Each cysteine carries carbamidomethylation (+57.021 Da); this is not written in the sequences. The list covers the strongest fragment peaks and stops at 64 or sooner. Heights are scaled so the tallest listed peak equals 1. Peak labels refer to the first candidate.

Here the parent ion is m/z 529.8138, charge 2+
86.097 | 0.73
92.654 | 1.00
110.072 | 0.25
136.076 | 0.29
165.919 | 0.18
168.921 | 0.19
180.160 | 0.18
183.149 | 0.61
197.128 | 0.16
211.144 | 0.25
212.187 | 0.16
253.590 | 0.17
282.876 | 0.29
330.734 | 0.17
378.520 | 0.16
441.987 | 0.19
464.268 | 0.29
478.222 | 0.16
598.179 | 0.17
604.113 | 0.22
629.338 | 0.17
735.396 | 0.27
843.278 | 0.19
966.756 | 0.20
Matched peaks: 735.396 -> y7; 211.144 -> b2 +LP; 464.268 -> y9-H2O(2+); 183.149 -> a2; 86.097 -> imm(L/I)
Possible identities:
  LPLTGTTVTR (confidence 60%)
  another sequence or form (confidence 40%)

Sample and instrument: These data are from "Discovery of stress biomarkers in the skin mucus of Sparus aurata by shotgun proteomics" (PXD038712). The sample originates from Sparus aurata. The sample: material: skin mucus; treatment: hypoxia. The protease used was trypsin. These spectra were measured on Q Exactive.